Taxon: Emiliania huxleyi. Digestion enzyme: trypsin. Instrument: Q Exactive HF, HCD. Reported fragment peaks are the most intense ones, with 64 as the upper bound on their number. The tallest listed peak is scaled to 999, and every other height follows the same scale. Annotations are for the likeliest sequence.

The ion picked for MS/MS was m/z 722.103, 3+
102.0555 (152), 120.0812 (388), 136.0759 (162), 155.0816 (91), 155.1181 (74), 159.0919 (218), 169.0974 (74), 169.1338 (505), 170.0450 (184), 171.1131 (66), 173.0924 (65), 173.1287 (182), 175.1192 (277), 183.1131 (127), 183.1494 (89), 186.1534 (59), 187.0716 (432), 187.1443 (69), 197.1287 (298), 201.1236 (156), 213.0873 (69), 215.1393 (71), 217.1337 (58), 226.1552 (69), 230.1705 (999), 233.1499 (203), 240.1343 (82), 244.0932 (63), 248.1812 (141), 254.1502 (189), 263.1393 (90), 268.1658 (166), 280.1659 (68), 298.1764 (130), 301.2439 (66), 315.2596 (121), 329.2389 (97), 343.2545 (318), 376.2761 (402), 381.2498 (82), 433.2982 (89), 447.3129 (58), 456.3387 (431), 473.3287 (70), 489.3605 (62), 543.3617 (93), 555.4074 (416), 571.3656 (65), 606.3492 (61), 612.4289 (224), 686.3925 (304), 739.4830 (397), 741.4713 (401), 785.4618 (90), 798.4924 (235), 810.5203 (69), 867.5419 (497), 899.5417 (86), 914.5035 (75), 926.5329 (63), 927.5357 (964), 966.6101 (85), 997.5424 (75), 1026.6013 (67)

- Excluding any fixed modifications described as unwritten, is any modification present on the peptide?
  Yes, record a TMT 6/10/11-plex tag on the N-terminus.

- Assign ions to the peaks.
  175.1192 -> y1, 543.3617 -> y5, 739.4830 -> y7, 810.5203 -> y8, 867.5419 -> y9, 966.6101 -> y10, 343.2545 -> b1, 456.3387 -> b2, 555.4074 -> b3, 612.4289 -> b4, 741.4713 -> b5, 798.4924 -> b6, 927.5357 -> b7, 1026.6013 -> b8, 315.2596 -> a1, 899.5417 -> a7, 244.0932 -> int. GEG, 268.1658 -> int. APV, 381.2498 -> int. PVAL, 102.0555 -> imm E, 230.1705 -> cleaved tag

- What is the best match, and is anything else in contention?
  (tmt)-ILVGEGEVATVGAPVALLAR
Confidence in the match: firm, 99%